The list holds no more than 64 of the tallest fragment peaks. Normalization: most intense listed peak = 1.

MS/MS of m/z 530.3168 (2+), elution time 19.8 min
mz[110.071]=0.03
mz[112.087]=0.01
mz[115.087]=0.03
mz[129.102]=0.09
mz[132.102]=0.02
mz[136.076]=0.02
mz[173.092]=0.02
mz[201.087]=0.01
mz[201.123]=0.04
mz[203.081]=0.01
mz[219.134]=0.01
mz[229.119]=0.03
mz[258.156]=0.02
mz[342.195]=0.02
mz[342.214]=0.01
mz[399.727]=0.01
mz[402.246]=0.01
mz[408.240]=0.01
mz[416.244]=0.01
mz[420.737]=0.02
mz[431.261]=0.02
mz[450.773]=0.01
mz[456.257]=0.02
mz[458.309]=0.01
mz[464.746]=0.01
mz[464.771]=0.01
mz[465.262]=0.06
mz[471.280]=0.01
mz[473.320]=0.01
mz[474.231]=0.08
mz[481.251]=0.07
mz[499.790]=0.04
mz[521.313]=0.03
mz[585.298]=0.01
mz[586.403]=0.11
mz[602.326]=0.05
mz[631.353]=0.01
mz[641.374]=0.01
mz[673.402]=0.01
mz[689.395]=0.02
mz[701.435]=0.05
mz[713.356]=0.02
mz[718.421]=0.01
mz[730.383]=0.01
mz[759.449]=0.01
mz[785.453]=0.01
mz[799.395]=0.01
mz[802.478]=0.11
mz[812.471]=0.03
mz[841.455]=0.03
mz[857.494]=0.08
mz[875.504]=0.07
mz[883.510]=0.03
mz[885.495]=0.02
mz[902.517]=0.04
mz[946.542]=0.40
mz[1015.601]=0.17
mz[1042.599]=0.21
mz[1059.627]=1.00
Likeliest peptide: TRTDKVRAL [0.99]
Modifications: none; Mass error: -0.6 ppm; Cleavages seen: 6 of 8; Precursor neutral mass: 1058.619 Da
Ions assigned:
| m/z | ion |
|---|---|
| 112.087 | imm(R-NH3) |
| 132.102 | y1 |
| 258.156 | b2 |
| 342.195 | b6-H2O²⁺ |
| 342.214 | y3-NH3 |
| 420.737 | b7-NH3²⁺ |
| 456.257 | b8-NH3²⁺ |
| 458.309 | y4 |
| 464.771 | b8²⁺ |
| 471.280 | y8-NH3²⁺ |
| 474.231 | b4 |
| 521.313 | precursor-H2O²⁺ |
| 585.298 | b5-NH3 |
| 586.403 | y5 |
| 602.326 | b5 |
| 701.435 | y6 |
| 785.453 | y7-NH3 |
| 802.478 | y7 |
| 857.494 | b7 |
| 1059.627 | precursor |

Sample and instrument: Organism of origin: Homo sapiens. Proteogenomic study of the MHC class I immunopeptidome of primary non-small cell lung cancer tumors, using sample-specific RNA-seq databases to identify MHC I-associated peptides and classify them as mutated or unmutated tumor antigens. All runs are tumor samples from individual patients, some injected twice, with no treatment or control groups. Recorded for this sample: material: lung tumor tissue; clinical group: non-small cell lung carcinoma; extract: MHC class I immunoprecipitation (W6/32), eluted peptides. No protease was used to prepare these peptides. Mass spectrometer: orbitrap.